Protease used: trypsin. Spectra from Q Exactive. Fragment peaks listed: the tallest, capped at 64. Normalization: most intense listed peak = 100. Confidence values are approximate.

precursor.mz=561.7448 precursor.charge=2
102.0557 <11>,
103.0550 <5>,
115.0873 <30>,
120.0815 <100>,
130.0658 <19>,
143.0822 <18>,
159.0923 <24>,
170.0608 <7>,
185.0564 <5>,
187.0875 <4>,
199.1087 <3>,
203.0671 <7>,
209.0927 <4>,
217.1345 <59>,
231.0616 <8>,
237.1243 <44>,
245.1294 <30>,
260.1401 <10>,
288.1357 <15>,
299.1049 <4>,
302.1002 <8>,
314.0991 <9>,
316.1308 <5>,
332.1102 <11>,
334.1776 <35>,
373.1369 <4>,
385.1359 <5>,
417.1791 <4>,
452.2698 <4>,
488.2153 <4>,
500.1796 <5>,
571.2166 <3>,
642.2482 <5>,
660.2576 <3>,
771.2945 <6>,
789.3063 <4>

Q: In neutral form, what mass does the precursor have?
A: Result 1121.475 Da; calc: (m/z − 1.00728) × 2.

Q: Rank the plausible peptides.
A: AADDTWEPFA - 0.99

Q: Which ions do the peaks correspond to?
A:
102.06  immonium E
115.09  a2
120.08  immonium F
143.08  b2
159.09  immonium W
203.07  internal-DD-CO
217.13  internal-PF-CO
231.06  internal-DD
237.12  y2
245.13  internal-PF
260.14  internal-TW-CO
288.14  internal-TW
302.10  internal-ADD
314.10  internal-DDT-H2O
316.13  internal-WE
332.11  internal-DDT
334.18  y3
373.14  b4
417.18  internal-TWE
642.25  b6-H2O
771.29  b7-H2O
789.31  b7

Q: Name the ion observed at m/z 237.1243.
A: m/z 237.1243, ion y2, the last 2 residues (FA), charge 1+.